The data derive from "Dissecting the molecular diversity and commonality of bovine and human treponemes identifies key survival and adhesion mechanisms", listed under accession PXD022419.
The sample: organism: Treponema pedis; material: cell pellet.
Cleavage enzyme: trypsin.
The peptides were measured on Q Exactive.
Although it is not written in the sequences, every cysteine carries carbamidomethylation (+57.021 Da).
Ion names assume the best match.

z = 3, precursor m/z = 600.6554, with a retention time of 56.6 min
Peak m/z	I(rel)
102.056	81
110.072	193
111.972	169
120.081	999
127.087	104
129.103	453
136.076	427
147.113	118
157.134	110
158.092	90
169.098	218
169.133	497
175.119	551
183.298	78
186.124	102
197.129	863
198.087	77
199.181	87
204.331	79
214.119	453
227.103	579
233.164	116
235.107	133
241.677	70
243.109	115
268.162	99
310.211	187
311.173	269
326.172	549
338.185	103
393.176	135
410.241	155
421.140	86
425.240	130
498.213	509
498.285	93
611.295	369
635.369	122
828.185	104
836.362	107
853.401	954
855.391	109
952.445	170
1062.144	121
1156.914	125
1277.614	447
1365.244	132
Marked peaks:
175.119,y1
338.185,y2
498.213,y3
611.295,y4
853.401,y6
1277.614,y10
214.119,b2
311.173,b3
410.241,b4
158.092,y1-NH3
836.362,y6-NH3
186.124,a2
310.211,int. PVI
326.172,int. PEV
425.240,int. PEVV
102.056,imm(E)
136.076,imm(Y)
Sequence: VNPVIPEVVNQICYR (0.99)
Elemental formula: C80H130N22O23S
Calculated monoisotopic mass: 1798.9400 Da
Mass error: +2.4 ppm
Matched intensity: 46%
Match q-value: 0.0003
From protein: Aspartate ammonia-lyase (aspA, S6A927)
Residues: 313-327
Observed mass: 1798.944 Da